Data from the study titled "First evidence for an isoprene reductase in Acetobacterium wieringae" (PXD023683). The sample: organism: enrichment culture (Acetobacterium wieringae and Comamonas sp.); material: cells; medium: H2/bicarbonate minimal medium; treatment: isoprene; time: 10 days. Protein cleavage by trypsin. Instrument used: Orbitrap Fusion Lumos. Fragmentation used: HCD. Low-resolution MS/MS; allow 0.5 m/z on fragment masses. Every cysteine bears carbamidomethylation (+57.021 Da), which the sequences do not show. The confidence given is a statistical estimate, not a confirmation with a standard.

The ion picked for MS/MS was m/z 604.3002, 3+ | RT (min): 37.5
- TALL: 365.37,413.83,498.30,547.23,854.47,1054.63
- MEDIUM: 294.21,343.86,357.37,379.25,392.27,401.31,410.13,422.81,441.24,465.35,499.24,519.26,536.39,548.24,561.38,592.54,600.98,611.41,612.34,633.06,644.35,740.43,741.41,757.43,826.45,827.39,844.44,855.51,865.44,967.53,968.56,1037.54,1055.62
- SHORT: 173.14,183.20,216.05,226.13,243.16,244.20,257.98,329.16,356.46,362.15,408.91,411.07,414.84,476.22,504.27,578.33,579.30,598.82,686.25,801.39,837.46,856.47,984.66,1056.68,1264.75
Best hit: (+43.01)-GDGHHPLSINELGFFK
P(correct): 0.85
Close rivals: -
Modifications: carbamylation on the N-terminus | Theoretical neutral mass: 1809.8798 Da | Precursor mass error: -0.6 ppm | Bond coverage: 12 of 15 | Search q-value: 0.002
Fragment ions: 547.23 [b5] | 854.47 [y7] | 413.83 [b8-H2O^2+] | 1054.63 [y9] | 498.30 [y4] | 855.51 [y7 isotope] | 422.81 [b8^2+] | 611.41 [y5] | 600.98 [b11^2+] | 740.43 [y6] | 294.21 [y2] | 1055.62 [y9 isotope] | 536.39 [b10^2+] | 410.13 [b4] | 548.24 [b5 isotope] | 844.44 [b8] | 379.25 [b7^2+] | 757.43 [b7] | 967.53 [y8] | 741.41 [y6 isotope] | 612.34 [y5 isotope] | 499.24 [y4 isotope] | 1037.54 [y9-NH3] | 644.35 [b6] | 633.06 [y11^2+] | 441.24 [y3] | 1264.75 [y11] | 216.05 [b2] | 837.46 [y7-NH3]